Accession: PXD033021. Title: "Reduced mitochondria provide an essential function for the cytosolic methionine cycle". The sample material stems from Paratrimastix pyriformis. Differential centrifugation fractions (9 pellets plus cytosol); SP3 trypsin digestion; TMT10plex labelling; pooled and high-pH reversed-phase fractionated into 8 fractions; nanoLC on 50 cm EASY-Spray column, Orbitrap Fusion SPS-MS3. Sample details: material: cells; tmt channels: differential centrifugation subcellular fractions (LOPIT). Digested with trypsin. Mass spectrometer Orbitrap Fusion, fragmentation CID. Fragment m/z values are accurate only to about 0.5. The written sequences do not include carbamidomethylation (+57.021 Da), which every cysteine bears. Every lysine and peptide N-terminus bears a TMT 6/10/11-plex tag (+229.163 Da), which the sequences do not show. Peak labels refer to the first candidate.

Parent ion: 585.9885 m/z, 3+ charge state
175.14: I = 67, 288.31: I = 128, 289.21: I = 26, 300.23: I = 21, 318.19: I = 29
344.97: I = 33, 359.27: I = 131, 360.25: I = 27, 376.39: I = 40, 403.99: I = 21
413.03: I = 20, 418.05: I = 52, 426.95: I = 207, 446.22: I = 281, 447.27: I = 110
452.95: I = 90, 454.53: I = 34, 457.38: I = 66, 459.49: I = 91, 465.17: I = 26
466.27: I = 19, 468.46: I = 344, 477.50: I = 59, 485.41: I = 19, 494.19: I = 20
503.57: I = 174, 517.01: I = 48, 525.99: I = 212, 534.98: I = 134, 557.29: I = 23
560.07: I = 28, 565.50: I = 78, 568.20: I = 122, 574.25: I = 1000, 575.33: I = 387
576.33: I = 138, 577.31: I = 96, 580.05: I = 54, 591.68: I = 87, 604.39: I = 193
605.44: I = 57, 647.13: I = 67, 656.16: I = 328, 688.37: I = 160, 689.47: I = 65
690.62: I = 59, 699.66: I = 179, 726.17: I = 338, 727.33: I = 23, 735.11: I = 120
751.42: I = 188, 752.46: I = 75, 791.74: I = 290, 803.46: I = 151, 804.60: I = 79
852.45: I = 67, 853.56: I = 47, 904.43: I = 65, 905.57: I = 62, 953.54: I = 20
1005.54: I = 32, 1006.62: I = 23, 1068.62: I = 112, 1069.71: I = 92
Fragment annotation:
  175.14 y1
  359.27 y3
  446.22 y4
  575.33 y5
  688.37 y6
  344.97 y6 2+
  803.46 y7
  904.43 y8
  452.95 y8 2+
  1005.54 y9
  503.57 y9 2+
  457.38 b2
  604.39 b3
  751.42 b4
  852.45 b5
  426.95 b5 2+
  953.54 b6
  477.50 b6 2+
  1068.62 b7
  534.98 b7 2+
  591.68 b8 2+
  656.16 b9 2+
  699.66 b10 2+
  735.11 b11 2+
  791.74 b12 2+
  557.29 y5-H2O
  468.46 b6-H2O 2+
  525.99 b7-H2O 2+
  726.17 b11-H2O 2+
  288.31 y2 or y5 2+
  360.25 y3 M+1
  447.27 y4 M+1
  576.33 y5 M+1
  605.44 b3 M+1
  689.47 y6 M+1
  752.46 b4 M+1
  804.60 y7 M+1
  853.56 b5 M+1
  1006.62 y9 M+1
  1069.71 b7 M+1
Possible sequences:
  NLFFTTDLESAIR, 99%
Modified residues: only the fixed ones; Chemical formula: C77[13C]4H127N18[15N]O24; Calculated monoisotopic mass: 1754.9406 Da; Mass error: +1.8 ppm; Share of listed intensity explained: 72%; Bonds covered: 11 of 12; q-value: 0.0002; Protein match: UDP-glucose 6-dehydrogenase (PAPYR_8989, A0ABQ8U9G9); Protein positions: 72-84; Species: Paratrimastix pyriformis